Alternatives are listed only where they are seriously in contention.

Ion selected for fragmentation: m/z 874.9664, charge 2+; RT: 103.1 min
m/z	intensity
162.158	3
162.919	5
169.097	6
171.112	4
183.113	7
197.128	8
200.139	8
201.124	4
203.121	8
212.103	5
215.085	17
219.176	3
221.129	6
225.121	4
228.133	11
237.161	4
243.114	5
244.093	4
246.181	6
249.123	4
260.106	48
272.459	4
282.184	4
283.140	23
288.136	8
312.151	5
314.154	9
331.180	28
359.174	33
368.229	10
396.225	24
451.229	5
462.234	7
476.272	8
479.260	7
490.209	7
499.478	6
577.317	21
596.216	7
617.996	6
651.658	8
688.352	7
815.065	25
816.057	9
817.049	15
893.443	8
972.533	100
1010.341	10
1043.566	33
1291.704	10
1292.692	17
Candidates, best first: {"AGMVVTFAPANLTTEVK": "99%"}
Modified residues: none; Share of listed intensity explained: 61%; Bond coverage: 7 of 16
Peak identities:
- y(9), 972.533
- b(3), 260.106
- y(10), 1043.566
- b(4), 359.174
- a(4), 331.180
- internal-PANL, 396.225
- internal-PAN, 283.140
- y(5), 577.317
- internal-NL, 228.133
- internal-NL-CO, 200.139
- y(4), 476.272
- internal-GMV, 288.136
- internal-VT-H2O, 183.113
- b(7)-H2O, 688.352
- y(2), 246.181
- internal-AP, 169.097
- internal-TF-CO, 221.129
- internal-VT, 201.124
- internal-TF, 249.123

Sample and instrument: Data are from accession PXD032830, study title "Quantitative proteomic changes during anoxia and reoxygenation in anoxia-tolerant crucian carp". The sample: organism: Carassius carassius. For digestion, trypsin was used. Which instrument? Q Exactive.